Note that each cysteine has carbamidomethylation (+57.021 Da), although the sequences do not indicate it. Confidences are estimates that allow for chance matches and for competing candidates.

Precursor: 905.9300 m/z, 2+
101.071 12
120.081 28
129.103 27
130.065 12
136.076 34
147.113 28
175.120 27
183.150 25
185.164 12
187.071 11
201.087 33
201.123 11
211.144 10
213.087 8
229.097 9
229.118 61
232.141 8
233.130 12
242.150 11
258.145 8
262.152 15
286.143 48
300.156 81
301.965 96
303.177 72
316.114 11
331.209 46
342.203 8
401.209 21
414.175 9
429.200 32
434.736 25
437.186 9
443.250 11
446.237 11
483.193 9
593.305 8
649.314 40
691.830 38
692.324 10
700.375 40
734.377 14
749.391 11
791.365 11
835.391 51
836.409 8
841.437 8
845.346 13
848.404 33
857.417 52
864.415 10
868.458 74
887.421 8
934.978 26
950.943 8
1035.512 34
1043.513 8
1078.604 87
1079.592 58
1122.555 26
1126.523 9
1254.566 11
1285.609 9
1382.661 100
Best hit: LDAEPYSSIWGSETQK [near certain, 99%]
Modifications: none
Calculated mass: 1809.8421 Da
Error: +1.8 ppm
Intensity explained: 36%
Bonds covered: 9 of 15
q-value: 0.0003
What each peak is: 1382.661 [y12]; 300.156 [b3]; 229.118 [b2]; 835.391 [y7]; 649.314 [y6]; 691.830 [y12 2+]; 1035.512 [y9]; 136.076 [Imm-Y]; 429.200 [b4]; 147.113 [y1]; 129.103 [y1-H2O]; 1122.555 [y10]; 101.071 [Imm-Q]; 201.123 [a2]; 316.114 [internal DAE]; 1285.609 [y11]; 258.145 [y2-NH3]

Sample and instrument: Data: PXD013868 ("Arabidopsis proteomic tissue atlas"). The sample was taken from Arabidopsis thaliana. Proteolysis: trypsin. Recorded with HCD fragmentation (instrument: Q Exactive HF).